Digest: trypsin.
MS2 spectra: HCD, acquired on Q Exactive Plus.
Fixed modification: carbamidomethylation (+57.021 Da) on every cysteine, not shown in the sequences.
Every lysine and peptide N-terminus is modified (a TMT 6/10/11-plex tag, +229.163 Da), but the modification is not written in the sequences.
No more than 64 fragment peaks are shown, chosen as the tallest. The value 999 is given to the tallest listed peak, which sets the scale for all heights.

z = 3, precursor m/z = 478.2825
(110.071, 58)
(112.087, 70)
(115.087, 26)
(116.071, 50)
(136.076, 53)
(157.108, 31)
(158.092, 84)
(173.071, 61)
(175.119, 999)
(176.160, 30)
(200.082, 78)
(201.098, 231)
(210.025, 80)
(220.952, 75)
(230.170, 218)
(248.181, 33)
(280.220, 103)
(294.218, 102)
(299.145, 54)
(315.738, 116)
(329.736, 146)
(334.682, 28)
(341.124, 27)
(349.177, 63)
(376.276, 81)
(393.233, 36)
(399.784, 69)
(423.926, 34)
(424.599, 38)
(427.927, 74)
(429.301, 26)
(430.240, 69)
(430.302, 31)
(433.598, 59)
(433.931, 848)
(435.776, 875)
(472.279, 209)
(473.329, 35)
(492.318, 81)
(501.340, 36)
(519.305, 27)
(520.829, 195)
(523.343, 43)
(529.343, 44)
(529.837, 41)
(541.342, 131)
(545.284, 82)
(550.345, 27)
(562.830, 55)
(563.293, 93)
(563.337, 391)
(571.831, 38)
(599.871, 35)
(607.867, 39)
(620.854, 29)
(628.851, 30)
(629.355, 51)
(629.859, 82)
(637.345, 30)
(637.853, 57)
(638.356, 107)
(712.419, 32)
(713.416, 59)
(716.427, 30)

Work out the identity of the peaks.
175.119 → y1
563.293 → y4
294.218 → b1(2+)
329.736 → b2(2+)
435.776 → b4(2+)
492.318 → b5(2+)
520.829 → b6(2+)
629.859 → b7(2+)
157.108 → y1-H2O
158.092 → y1-NH3
545.284 → y4-H2O
620.854 → b7-H2O(2+)
472.279 → prec-H2O(3+)
112.087 → immonium R-NH3
230.170 → tag ion

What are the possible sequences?
* KAPDLGW[+31.9898]R 0.90

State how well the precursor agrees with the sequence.
The theoretical value, m/z 478.2819, yields a relative error of +1.2 ppm.